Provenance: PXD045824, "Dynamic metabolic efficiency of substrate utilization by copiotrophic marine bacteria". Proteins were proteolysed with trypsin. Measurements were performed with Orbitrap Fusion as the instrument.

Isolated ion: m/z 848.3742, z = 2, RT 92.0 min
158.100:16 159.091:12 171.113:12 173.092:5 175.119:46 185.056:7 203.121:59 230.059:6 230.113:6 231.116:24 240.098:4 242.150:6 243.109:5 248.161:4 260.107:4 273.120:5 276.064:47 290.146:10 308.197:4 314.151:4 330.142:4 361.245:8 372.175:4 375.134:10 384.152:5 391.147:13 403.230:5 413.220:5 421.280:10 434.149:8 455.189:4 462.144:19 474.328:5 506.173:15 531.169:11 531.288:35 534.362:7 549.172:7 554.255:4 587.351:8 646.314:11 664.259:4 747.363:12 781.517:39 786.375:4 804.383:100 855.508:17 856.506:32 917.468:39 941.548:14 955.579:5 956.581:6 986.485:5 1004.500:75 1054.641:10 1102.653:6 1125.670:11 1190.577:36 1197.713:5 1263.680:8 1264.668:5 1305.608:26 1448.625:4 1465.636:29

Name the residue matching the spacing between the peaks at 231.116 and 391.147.
The match is cysteine (C) with carbamidomethylation: gap 160.031, residue mass 160.031.

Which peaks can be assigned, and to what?
y_1: 175.119
y_2: 290.146
y_3: 403.230
y_4: 531.288
y_5: 646.314
y_6: 747.363
y_7: 804.383
y_8: 917.468
y_9: 1004.500
y_10: 1190.577
y_11: 1305.608
y_12: 1465.636
b_2: 231.116
b_3: 391.147
b_4: 506.173
y_2-NH3: 273.120
y_7-H2O: 786.375
y_9-H2O: 986.485
a_2: 203.121
internal VC(cam): 260.107
internal C(cam)D: 276.064
internal VC(cam)D: 375.134
internal C(cam)DW: 462.144
internal C(cam)DWS: 549.172
imm. W: 159.091

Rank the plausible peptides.
MVC(cam)DWSIGTDQIDR
Certainty: confident
Another precursor seems to contribute: AVAGNSAALC(cam)PPLIITK/2 at m/z 848.48, with b_2 171.113, b_3 242.150, y_2 248.161, y_3 361.245, y_4 474.328, y_7 781.517, y_8 941.548, y_10 1125.670